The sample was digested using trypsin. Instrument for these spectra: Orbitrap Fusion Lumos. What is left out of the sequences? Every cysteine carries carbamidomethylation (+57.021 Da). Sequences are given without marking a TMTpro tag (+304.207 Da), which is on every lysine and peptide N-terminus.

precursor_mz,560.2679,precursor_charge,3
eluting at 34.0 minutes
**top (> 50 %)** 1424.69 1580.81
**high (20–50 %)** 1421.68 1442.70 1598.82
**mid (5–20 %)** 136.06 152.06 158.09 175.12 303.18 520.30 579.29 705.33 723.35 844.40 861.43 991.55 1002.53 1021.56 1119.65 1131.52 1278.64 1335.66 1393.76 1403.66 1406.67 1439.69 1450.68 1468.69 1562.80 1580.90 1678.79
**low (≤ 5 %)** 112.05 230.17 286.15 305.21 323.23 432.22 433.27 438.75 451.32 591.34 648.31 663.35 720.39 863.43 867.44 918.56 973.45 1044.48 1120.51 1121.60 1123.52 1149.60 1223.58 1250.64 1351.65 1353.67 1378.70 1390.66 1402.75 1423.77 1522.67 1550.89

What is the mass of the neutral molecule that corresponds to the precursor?
Result 1677.782 Da; calc: (m/z − 1.00728) × 3.

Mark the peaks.
175.12 → y1
303.18 → y3
432.22 → y4
579.29 → y5
433.27 → b1
520.30 → b2
591.34 → b3
720.39 → b4
438.75 → b5²⁺
158.09 → y1-NH3
286.15 → y3-NH3
648.31 → y6-H3PO4
705.33 → y7-H3PO4
861.43 → y8-H3PO4
1002.53 → b7-H3PO4
1149.60 → b8-H3PO4
1278.64 → b9-H3PO4
1335.66 → b10-H3PO4
1678.79 → precursor
305.21 → whole tag

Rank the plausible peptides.
QSAERGS[+79.9663]FEGAR
Match confidence: 99%